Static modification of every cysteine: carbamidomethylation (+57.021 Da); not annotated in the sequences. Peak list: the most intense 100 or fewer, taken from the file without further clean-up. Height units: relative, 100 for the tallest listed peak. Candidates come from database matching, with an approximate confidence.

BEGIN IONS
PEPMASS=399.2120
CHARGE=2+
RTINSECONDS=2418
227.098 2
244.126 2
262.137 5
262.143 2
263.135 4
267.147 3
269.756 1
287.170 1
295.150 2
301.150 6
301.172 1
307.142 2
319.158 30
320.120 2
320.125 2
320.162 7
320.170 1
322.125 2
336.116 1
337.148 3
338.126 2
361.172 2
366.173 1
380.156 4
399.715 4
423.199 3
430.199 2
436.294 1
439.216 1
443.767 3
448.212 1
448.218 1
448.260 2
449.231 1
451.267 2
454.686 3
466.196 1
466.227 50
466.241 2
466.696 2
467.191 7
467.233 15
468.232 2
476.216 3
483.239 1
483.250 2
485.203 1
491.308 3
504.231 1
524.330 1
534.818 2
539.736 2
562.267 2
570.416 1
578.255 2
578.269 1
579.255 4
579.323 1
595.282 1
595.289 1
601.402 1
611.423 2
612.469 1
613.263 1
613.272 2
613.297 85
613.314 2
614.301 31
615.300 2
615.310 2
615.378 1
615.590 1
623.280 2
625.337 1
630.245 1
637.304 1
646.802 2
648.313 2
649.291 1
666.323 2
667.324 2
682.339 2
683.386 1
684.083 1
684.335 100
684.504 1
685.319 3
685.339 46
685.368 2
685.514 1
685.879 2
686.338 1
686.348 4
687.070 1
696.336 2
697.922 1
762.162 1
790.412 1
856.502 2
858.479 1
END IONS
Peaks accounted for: 244.126 -> y2-H2O, 262.137 -> y2, 301.150 -> y3-H2O, 319.158 -> y3, 320.120 -> int. FGD, 320.162 -> y3 iso1, 423.199 -> int. AFFG, 448.218 -> y4-H2O, 466.227 -> y4, 467.191 -> int. FFGD, 595.282 -> y5-H2O, 613.297 -> y5, 614.301 -> y5 iso1, 615.300 -> y5 iso2, 666.323 -> y6-H2O, 667.324 -> y6-H2O iso1, 684.335 -> y6, 685.339 -> y6 iso1
Putative peptide: LAFFGDK - 99%
Formula: C39H56N8O10; Intensity explained: 71%; Backbone bonds with an ion: 5 of 6; Protein: Ubiquinone biosynthesis O-methyltransferase, mitochondrial (NEF87_001614, A0ABY6HS85); Location: 38-44; Taxon: Candidatus Lokiarchaeum; Precursor neutral mass: 796.409 Da; Residues the ladder does not order: D6-K7

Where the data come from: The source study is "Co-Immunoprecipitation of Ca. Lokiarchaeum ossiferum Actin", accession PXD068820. Organism: Candidatus Lokiarchaeum ossiferum. Conditions of this sample: material: formaldehyde-crosslinked cell lysate; treatment: IgG beads (control); extract: immunoprecipitation, on-bead digest. The digest was prepared with trypsin. Instrument used: timsTOF HT.